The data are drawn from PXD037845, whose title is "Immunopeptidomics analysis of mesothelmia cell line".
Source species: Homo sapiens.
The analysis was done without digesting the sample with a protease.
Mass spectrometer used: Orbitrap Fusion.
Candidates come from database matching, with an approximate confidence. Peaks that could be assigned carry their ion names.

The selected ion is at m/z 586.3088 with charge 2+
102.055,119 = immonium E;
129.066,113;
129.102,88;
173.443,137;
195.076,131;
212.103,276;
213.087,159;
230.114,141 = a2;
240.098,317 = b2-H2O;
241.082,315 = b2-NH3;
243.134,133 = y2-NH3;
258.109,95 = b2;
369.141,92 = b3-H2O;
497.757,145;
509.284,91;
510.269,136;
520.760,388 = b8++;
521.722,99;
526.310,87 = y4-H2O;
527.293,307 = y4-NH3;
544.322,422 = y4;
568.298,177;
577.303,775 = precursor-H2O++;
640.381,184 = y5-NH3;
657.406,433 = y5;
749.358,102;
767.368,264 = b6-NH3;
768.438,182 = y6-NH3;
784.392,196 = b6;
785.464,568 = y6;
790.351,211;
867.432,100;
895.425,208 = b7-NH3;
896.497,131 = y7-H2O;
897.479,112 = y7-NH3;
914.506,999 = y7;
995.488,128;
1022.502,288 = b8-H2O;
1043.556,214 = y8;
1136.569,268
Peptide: QEEQLRQQI
P(correct): 99%
PTMs: none
Elemental formula: C48H82N16O18
Monoisotopic mass: 1170.5993 Da
Share of listed intensity explained: 75%
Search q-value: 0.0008
Protein match: Nucleoprotein TPR (TPR, P12270)
Protein positions: 1538-1546
Stretches of unproven order: none